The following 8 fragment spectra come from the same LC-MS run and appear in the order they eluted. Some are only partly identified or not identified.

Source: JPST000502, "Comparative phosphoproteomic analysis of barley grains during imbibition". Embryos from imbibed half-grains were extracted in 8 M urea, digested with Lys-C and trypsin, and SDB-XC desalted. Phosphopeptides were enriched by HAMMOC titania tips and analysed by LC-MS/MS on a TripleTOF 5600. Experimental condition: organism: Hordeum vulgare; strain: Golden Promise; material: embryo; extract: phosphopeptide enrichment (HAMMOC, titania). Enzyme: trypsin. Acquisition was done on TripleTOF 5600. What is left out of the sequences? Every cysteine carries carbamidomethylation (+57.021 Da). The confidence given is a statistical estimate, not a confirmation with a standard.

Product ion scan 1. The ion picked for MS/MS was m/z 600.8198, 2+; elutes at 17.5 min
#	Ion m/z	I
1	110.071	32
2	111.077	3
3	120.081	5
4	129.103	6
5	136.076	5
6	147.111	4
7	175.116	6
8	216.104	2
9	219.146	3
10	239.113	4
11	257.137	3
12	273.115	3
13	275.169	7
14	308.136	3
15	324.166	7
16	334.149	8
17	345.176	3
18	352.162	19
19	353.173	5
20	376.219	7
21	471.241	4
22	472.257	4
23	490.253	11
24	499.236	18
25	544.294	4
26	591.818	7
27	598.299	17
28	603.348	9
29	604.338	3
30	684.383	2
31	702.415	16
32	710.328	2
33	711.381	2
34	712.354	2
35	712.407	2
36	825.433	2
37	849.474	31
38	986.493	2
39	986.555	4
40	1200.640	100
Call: (ac)-ATHFVLNTGAK (confidence 0.99)
What each peak is: 1200.640 parent, 110.071 imm H, 849.474 y8, 352.162 b3, 499.236 b4, 598.299 b5, 702.415 y7, 490.253 y5, 603.348 y6, 334.149 b3-H2O, 324.166 a3, 376.219 y4, 275.169 y3, 591.818 parent-H2O++, 129.103 y1-H2O, 120.081 imm F, 147.111 y1, 986.555 y9, 239.113 internal TH, 472.257 y5-H2O, 544.294 y10++, 711.381 b6, 825.433 b7

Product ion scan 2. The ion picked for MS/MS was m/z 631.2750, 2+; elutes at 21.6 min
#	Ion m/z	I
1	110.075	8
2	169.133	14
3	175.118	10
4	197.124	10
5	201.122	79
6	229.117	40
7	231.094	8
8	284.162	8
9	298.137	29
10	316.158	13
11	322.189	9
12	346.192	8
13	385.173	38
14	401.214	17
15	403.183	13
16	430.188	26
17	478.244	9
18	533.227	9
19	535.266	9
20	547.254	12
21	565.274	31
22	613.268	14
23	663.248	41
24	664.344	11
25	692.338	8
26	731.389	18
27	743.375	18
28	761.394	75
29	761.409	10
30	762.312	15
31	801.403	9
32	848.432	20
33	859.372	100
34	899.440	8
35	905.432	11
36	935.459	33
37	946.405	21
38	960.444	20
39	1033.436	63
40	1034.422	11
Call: DLSSPVSSS(ph)FR (confidence 0.65); DLSSPVSS(ph)SFR (confidence 0.30)
Localization is not certain.
What each peak is for the leading candidate: 859.372 y7, 201.122 a2, 761.394 y7-H3PO4, 1033.436 y9, 663.248 y5, 229.117 b2, 385.173 b4-H2O, 935.459 y9-H3PO4, 565.274 y5-H3PO4, 298.137 b3-H2O, 430.188 y7++, 946.405 y8, 848.432 y8-H3PO4, 762.312 y6, 403.183 b4, 664.344 y6-H3PO4, 175.118 y1, 478.244 y4-H3PO4, 322.189 y2, 284.162 internal SPV

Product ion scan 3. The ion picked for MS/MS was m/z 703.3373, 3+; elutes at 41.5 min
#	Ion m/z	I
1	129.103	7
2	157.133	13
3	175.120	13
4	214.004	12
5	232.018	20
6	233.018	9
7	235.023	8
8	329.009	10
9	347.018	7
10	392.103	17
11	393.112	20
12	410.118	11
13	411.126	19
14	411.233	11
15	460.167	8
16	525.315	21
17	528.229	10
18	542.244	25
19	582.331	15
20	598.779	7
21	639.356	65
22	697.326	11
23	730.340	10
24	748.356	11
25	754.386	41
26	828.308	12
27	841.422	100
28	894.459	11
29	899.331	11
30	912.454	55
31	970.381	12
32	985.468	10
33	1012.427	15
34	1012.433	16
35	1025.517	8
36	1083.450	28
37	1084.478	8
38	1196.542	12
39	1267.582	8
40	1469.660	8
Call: LAGAGRS(ph)GFDALASDGGPGPVR (confidence 0.90)
What each peak is: 841.422 y9, 639.356 y7, 912.454 y10, 754.386 y8, 1083.450 b11, 542.244 b11++, 525.315 y5, 1012.427 b10, 582.331 y6, 175.120 y1, 157.133 a2, 1196.542 b12, 411.233 y4-NH3, 697.326 parent-H2O+++, 894.459 y10-H2O, 985.468 b11-H3PO4, 1025.517 y11, 1267.582 b13, 1469.660 b15, 598.779 b12++

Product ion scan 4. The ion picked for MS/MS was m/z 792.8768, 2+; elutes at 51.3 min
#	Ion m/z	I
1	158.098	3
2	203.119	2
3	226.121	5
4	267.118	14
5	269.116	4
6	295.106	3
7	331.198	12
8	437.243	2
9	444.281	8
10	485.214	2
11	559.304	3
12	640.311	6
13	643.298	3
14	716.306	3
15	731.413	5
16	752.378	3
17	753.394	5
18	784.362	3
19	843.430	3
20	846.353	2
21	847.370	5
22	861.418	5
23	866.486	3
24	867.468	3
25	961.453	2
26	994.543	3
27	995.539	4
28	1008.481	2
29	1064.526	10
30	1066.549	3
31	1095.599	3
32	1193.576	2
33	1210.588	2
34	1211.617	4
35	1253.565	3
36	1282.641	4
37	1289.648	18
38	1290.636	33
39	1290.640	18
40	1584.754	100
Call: M(ox)FPQGFETADLPSK isolated at M+1 (confidence 0.70); another sequence or form (confidence 0.30)
What each peak is: 1290.640 y12 13C, 1289.648 y12, 267.118 a2, 331.198 y3, 1064.526 y10, 444.281 y4, 1253.565 b11, 295.106 b2, 559.304 y5

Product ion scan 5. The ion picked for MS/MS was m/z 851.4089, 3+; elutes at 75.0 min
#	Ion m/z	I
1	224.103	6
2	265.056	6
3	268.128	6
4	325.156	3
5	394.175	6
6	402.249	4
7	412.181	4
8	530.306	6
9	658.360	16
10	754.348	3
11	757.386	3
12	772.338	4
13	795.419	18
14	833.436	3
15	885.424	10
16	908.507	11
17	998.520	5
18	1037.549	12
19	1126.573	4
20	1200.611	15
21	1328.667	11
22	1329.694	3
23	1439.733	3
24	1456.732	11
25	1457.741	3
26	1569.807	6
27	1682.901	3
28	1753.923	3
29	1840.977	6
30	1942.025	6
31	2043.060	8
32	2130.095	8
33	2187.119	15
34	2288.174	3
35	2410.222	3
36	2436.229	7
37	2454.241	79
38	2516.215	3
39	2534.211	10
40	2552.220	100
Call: S(ph)PTGSTTSALLQQYELHQQQVR (confidence 0.98)
What each peak is: 2552.220 parent, 795.419 y6, 658.360 y5, 1200.611 y9, 2187.119 y19, 1037.549 y8, 1456.732 y11, 1328.667 y10, 908.507 y7, 885.424 b10-H3PO4, 2043.060 y17, 2130.095 y18, 530.306 y4, 1569.807 y12, 1840.977 y15, 265.056 b2, 268.128 b3-H3PO4, 1942.025 y16, 998.520 b11-H3PO4, 402.249 y3, 772.338 b9-H3PO4, 412.181 b5-H3PO4, 1126.573 b12-H3PO4, 1457.741 y11 13C, 2288.174 y20, 1753.923 y14, 325.156 b4-H3PO4, 1682.901 y13, 833.436 y13-NH3++

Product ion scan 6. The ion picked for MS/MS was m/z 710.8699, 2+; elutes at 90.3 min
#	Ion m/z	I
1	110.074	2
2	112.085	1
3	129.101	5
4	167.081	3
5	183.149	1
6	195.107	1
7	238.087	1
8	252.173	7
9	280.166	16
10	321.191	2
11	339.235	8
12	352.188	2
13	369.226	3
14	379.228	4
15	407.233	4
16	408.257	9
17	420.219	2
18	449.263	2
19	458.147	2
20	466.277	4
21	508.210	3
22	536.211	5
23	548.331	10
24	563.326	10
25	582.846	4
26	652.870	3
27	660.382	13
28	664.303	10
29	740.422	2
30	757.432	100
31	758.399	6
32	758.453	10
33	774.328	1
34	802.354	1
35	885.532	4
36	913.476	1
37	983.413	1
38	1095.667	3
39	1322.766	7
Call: ASS(ph)PLKPPPPPPR (confidence 0.98)
What each peak is: 757.432 y7, 660.382 y6, 548.331 y10++, 664.303 b6, 563.326 y5, 536.211 b5, 466.277 y4, 582.846 y11-H3PO4++, 885.532 y8, 379.228 y7++, 369.226 y3, 1095.667 y10, 740.422 y7-NH3

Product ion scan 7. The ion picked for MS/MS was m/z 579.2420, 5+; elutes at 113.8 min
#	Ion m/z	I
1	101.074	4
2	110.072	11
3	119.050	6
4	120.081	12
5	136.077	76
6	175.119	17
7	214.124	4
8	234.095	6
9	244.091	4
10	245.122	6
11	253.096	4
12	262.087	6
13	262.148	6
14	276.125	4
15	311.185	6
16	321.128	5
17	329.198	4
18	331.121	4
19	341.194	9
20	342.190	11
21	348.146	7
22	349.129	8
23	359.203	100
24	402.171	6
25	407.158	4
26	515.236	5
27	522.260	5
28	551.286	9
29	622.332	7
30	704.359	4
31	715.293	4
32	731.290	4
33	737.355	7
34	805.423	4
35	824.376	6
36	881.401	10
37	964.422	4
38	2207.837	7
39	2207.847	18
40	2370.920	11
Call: NNHYDGAM(ox)NFM(ox)HRDEEVDYYPSR (confidence 0.60); another sequence or form (confidence 0.40)
What each peak is: 359.203 y3, 136.077 imm Y, 2207.847 b18, 175.119 y1, 120.081 imm F, 110.072 imm H, 2370.920 b19, 881.401 y7-H2O, 341.194 y3-H2O, 349.129 b3-NH3, 348.146 b3-H2O, 245.122 y2-NH3, 262.087 internal M(ox)N, 262.148 y2, 522.260 y4, 244.091 internal DGA, 407.158 internal YDGA

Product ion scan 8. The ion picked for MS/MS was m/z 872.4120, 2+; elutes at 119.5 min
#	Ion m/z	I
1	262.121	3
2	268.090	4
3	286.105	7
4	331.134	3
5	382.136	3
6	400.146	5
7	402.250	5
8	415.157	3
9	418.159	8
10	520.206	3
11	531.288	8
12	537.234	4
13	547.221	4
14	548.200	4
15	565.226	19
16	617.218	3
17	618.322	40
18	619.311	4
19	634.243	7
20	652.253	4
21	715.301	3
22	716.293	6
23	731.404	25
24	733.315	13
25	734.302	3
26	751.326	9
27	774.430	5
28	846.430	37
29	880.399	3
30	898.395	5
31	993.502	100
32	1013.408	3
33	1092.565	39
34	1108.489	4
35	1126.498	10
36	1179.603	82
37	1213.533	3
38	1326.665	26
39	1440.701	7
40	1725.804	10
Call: DSTNFSVFDISENLR (confidence 0.99)
What each peak is: 993.502 y8, 1179.603 y10, 618.322 y5, 1092.565 y9, 846.430 y7, 1326.665 y11, 731.404 y6, 565.226 b5, 733.315 b7-H2O, 1126.498 b10, 751.326 b7, 531.288 y4, 418.159 b4, 1440.701 y12, 286.105 b3-H2O, 634.243 b6-H2O, 402.250 y3, 898.395 b8, 400.146 b4-H2O, 652.253 b6, 547.221 b5-H2O, 1108.489 b10-H2O, 548.200 b5-NH3, 537.234 a5, 734.302 b7-NH3, 1013.408 b9, 1213.533 b11